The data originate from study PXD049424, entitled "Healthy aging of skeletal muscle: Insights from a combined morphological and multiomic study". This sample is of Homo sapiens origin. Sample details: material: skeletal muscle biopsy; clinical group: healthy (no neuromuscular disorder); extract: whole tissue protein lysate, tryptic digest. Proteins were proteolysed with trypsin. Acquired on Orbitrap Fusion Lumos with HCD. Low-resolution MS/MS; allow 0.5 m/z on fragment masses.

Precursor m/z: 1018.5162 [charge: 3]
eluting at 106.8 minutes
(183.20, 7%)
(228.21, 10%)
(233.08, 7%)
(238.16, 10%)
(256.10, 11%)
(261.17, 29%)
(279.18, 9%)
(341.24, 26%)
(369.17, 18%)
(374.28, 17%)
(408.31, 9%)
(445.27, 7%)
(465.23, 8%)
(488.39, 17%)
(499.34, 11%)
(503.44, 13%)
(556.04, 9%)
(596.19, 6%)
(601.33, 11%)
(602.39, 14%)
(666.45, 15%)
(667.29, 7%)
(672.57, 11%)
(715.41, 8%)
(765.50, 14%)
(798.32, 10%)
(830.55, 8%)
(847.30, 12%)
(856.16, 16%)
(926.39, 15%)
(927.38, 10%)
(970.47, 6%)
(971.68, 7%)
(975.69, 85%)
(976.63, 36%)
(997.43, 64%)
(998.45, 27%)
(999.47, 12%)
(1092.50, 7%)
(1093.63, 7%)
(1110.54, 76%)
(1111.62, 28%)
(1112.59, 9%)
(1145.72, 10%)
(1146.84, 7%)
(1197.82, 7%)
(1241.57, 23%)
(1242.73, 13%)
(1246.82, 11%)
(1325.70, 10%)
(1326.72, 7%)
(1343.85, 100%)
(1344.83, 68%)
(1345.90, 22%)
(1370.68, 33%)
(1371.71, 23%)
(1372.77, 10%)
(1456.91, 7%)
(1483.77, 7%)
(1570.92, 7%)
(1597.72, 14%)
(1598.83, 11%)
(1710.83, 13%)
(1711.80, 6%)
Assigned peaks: 261.17 (y2+ +NK); 374.28 (y3+ +L); 503.44 (y4+ +E); 666.45 (y5+ +Y); 765.50 (y6+ +V); 975.69 (y8+ +PI); 488.39 (y8++); 1145.72 (y10+ +GI); 1246.82 (y11+ +T); 1343.85 (y12+ +P); 672.57 (y12++); 1456.91 (y13+ +L); 1570.92 (y14+ +N); 279.18 (b2+ +(+27.99)-HL); 408.31 (b3+ +E); 465.23 (b4+ +G); 233.08 (b4++); 596.19 (b5+ +M); 798.32 (b7+ +SD); 926.39 (b8+ +Q); 997.43 (b9+ +A); 499.34 (b9++); 1110.54 (b10+ +I); 556.04 (b10++); 1241.57 (b11+ +M); 1370.68 (b12+ +E); 1483.77 (b13+ +L); 1597.72 (b14+ +N); 1710.83 (b15+ +L); 856.16 (b15++); 1325.70 (y12-H2O+); 1092.50 (b10-H2O+); 667.29 (y5+ isotope); 927.38 (b8+ isotope); 976.63 (y8+ isotope); 998.45 (b9+ isotope); 1111.62 (b10+ isotope); 1146.84 (y10+ isotope); 1242.73 (b11+ isotope); 1326.72 (y12-H2O+ isotope); 1344.83 (y12+ isotope); 1371.71 (b12+ isotope); 1598.83 (b14+ isotope); 1711.80 (b15+ isotope)
Possible sequences:
* (+27.99)-HLEGMSDQAIMELNLPTGIPIVYELNK - likely
Observed mass: 3052.527 Da